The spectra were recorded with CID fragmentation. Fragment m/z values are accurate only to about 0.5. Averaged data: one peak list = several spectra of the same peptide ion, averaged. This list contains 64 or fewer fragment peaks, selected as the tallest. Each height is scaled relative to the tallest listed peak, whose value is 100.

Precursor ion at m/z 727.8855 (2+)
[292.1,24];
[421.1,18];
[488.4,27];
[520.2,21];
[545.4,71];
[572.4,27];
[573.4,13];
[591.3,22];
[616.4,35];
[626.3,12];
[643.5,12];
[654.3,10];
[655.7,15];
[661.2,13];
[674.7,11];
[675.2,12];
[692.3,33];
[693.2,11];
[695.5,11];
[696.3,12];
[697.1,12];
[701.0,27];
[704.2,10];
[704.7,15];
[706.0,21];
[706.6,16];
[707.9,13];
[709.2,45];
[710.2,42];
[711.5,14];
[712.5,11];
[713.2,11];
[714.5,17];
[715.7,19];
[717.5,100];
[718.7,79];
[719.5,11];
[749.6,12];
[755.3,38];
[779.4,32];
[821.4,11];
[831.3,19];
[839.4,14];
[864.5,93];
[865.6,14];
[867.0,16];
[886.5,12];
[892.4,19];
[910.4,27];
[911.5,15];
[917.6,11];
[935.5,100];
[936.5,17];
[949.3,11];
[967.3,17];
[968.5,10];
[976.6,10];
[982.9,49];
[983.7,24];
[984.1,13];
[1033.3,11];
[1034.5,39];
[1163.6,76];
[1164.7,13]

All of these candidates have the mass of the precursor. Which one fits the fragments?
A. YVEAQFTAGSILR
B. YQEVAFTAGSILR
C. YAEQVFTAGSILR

B. In terms of matched b and y ions, the counts are 9 for A, 15 for B and 9 for C.

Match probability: 0.99
Matched peaks: y7 = 717.5, y9 = 935.5, y8 = 864.5, y11 = 1163.6, y5 = 545.4, y10 = 1034.5, y6 = 616.4, b8 = 910.4, y4 = 488.4, b2 = 292.1, b5 = 591.3, b4 = 520.2, b8-H2O = 892.4, b3 = 421.1, y9 iso1 = 936.5, b8 iso1 = 911.5, y8 iso1 = 865.6, b7 = 839.4, y11 iso1 = 1164.7, b7-H2O = 821.4